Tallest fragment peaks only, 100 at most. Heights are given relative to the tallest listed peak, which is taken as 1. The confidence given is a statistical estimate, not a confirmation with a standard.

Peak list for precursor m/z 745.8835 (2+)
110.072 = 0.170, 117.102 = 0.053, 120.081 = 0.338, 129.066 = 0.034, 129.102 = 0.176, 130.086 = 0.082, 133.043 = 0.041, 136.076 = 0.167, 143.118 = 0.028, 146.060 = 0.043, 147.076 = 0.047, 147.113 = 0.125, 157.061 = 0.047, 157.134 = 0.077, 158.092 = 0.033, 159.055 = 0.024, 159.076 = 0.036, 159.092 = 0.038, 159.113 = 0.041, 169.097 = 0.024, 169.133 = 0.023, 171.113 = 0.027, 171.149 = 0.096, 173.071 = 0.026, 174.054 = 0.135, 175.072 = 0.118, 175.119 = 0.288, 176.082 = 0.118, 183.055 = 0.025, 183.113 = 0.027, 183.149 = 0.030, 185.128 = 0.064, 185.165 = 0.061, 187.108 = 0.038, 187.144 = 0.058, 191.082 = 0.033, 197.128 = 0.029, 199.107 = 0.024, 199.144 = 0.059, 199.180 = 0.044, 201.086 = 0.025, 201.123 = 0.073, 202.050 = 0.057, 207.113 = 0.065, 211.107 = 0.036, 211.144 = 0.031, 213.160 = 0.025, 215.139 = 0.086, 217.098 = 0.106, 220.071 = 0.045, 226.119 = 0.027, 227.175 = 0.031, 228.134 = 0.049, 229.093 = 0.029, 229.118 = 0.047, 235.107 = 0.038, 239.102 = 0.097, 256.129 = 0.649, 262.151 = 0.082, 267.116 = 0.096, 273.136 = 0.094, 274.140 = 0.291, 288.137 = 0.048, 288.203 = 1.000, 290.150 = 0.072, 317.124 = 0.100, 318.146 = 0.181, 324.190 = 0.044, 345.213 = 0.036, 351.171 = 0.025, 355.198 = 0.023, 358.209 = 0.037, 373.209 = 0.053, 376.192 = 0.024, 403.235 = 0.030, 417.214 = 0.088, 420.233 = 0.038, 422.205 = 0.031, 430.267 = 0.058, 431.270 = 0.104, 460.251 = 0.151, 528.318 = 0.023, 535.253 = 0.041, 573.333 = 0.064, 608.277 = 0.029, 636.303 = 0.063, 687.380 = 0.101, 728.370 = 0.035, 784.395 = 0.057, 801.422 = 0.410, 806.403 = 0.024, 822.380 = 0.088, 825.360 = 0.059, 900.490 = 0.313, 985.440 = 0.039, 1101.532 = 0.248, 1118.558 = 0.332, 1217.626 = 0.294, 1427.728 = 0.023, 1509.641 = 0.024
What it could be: {"SSVVW(diox)VNNIGDIR": "strong, 90%"}
Mass error: -0.0 ppm | Share of listed intensity explained: 58% | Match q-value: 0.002 | Observed mass: 1489.752 Da | Order not fixed by the main ion series: G10-D11
Peak identities: y1 +R = 175.119, y2 +I = 288.203, y4 +GD = 460.251, y5 +I = 573.333, y6 +N = 687.380, y7 +N = 801.422, y8 +V = 900.490, y9 +W(diox) = 1118.558, y10 +V = 1217.626, b2 +SS = 175.072, b3 +V = 274.140, b4 +V = 373.209, y1-17 = 158.092, y7-17 = 784.395, y9-17 = 1101.532, b2-18 = 157.061, b3-18 = 256.129, b4-18 = 355.198, a2 = 147.076, a4 = 345.213, int IG-28 = 143.118, int SV-28 = 159.113, int SV-18 = 169.097, int IG = 171.113, int VV-28 = 171.149, int SV = 187.108, int VV = 199.144, int DI-28 = 201.123, int NI = 228.134, int NN = 229.093, int DI = 229.118, int VW(diox)-28 = 290.150, int VW(diox) = 318.146, int VVW(diox) = 417.214, imm. W = 159.092

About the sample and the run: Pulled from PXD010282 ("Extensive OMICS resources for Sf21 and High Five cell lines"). Species in the dataset: Spodoptera frugiperda and Trichoplusia ni. Conditions of this sample: strain: Sf21; material: cells; extract: tryptic peptides, high pH reversed-phase prefractionated; method: MaxQuant Andromeda peak list, HCD FTMS. Cleaved with trypsin. Processing: isotope clusters collapsed and converted to charge 1; other peaks left as measured.